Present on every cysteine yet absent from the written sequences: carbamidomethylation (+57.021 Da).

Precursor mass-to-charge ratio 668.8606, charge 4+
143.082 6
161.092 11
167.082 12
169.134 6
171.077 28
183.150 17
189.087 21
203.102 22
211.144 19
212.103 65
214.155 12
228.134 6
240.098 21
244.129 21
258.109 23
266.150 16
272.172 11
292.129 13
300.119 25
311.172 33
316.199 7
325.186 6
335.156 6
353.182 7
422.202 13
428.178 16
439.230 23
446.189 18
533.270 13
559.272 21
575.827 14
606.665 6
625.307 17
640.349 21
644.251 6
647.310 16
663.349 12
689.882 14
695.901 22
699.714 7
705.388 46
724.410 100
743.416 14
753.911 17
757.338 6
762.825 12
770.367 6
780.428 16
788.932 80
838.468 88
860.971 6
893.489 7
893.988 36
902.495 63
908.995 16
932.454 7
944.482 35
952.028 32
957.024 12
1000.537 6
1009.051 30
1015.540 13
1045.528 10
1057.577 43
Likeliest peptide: STEQLPNVQVEGPTPNRPRKQLPS 0.90
Modifications: none
Formula: C114H190N36O38
Precursor error: +3.4 ppm
Intensity explained: 70%
Cleavages seen: 11 of 23
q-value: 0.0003
Protein: Cytokine receptor common subunit beta (Csf2rb, P26955)
Residues: 565-588
Order not fixed by the main ion series: S1-T2, E3-Q4, P13-L22, P23-S24
Fragment matches: 161.092 is a2, 171.077 is b2-H2O, 183.150 is internal LP-CO, 189.087 is b2, 203.102 is y2, 211.144 is internal LP, 212.103 is internal PN, 228.134 is internal VQ, 240.098 is internal EQ-H2O, 258.109 is internal EQ, 300.119 is b3-H2O, 311.172 is internal PNV, 325.186 is internal LPN, 353.182 is internal GPTP, 428.178 is b4-H2O, 439.230 is internal PNVQ, 446.189 is b4, 559.272 is b5, 695.901 is y12²⁺, 705.388 is y19³⁺, 724.410 is y13²⁺, 770.367 is b7, 788.932 is y14²⁺, 838.468 is y15²⁺, 893.489 is y16-H2O²⁺, 893.988 is y16-NH3²⁺, 902.495 is y16²⁺, 952.028 is y17²⁺, 1000.537 is y18-NH3²⁺, 1009.051 is y18²⁺, 1057.577 is y19²⁺

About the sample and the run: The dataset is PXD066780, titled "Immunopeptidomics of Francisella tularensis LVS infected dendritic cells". Digestion enzyme: none used. The data come from Q Exactive.